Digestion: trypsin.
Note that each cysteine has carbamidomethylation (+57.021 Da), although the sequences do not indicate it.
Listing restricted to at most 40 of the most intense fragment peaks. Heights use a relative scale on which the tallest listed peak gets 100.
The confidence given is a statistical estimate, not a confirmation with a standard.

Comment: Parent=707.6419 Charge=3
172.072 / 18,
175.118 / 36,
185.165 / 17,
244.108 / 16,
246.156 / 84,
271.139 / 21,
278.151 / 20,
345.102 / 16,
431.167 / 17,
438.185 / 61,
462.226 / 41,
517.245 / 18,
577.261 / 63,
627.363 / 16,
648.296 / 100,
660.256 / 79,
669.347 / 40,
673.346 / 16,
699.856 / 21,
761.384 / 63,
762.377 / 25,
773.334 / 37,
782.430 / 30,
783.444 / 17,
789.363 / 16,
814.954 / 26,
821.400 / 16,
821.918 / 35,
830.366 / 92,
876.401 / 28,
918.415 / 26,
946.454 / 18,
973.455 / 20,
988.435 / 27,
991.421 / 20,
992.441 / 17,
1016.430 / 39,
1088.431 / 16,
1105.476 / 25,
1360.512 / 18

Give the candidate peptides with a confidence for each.
GDRSEDLGWNDDLADTDAR
Conf.: 0.99

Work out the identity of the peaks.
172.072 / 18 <n/a>,
175.118 / 36 <y1>,
185.165 / 17 <n/a>,
244.108 / 16 <int(GW)>,
246.156 / 84 <y2>,
271.139 / 21 <n/a>,
278.151 / 20 <n/a>,
345.102 / 16 <int(NDD)>,
431.167 / 17 <n/a>,
438.185 / 61 <n/a>,
462.226 / 41 <y4>,
517.245 / 18 <n/a>,
577.261 / 63 <y5>,
627.363 / 16 <n/a>,
648.296 / 100 <y6>,
660.256 / 79 <b6>,
669.347 / 40 <n/a>,
673.346 / 16 <n/a>,
699.856 / 21 <n/a>,
761.384 / 63 <y7>,
762.377 / 25 <n/a>,
773.334 / 37 <b7>,
782.430 / 30 <n/a>,
783.444 / 17 <n/a>,
789.363 / 16 <n/a>,
814.954 / 26 <n/a>,
821.400 / 16 <n/a>,
821.918 / 35 <n/a>,
830.366 / 92 <b8>,
876.401 / 28 <y8>,
918.415 / 26 <n/a>,
946.454 / 18 <n/a>,
973.455 / 20 <n/a>,
988.435 / 27 <n/a>,
991.421 / 20 <y9>,
992.441 / 17 <n/a>,
1016.430 / 39 <b9>,
1088.431 / 16 <y10-NH3>,
1105.476 / 25 <y10>,
1360.512 / 18 <n/a>

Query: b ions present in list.
b6, b7, b8 and b9.

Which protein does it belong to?
Annexin (M1EEE7, Mustela putorius), residues 193 to 211; the same sequence is also encoded elsewhere (other genes: 1).

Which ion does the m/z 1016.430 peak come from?
Peak m/z 1016.430 -> b9: the first 9 residues (GDRSEDLGW), charge 1+.